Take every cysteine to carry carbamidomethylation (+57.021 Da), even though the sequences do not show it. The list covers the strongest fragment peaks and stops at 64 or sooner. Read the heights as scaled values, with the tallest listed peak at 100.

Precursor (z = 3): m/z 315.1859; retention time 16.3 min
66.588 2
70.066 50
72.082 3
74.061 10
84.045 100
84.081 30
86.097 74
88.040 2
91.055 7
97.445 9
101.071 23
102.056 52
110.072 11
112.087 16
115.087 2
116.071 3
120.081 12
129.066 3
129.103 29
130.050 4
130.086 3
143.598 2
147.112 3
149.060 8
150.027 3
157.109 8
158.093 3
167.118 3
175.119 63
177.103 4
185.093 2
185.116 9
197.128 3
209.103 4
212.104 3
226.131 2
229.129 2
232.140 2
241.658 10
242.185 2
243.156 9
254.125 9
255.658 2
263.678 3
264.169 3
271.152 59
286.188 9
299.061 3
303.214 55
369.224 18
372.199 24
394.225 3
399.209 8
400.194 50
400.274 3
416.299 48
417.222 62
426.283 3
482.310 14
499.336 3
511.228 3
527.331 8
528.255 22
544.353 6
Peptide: RNEQLKR - 90%
Modifications: none
Molecular formula: C38H70N16O12
Calculated mass: 942.5359 Da
Mass error: -0.0 ppm
Observed mass: 942.536 Da
Residues the ladder does not order: none
Peak annotations: 84.045 [immonium E-18], 86.097 [immonium L/I], 175.119 [y(1)], 271.152 [b(2)], 303.214 [y(2)], 102.056 [immonium E], 400.194 [b(3)], 416.299 [y(3)], 84.081 [immonium K-17], 372.199 [a(3)], 101.071 [immonium Q], 528.255 [b(4)], 112.087 [immonium R-17], 286.188 [y(2)-17], 254.125 [b(2)-17], 243.156 [a(2)], 527.331 [y(4)-17], 157.109 [y(1)-18], 544.353 [y(4)], 394.225 [y(6)^2+], 264.169 [y(4)-17^2+], 511.228 [b(4)-17], 158.093 [y(1)-17], 242.185 [int(LK)], 143.598 [y(2)-17^2+]

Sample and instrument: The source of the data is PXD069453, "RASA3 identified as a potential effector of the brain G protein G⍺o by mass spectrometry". The sample comes from Mus musculus. Conditions of this sample: material: whole brain lysate immunoprecipitate; treatment: anti-Gαo IP, GDP; dose: 100 µM nucleotide; extract: gel plug in-gel tryptic digest. Proteolysis: trypsin. Setup: Q Exactive Plus, HCD.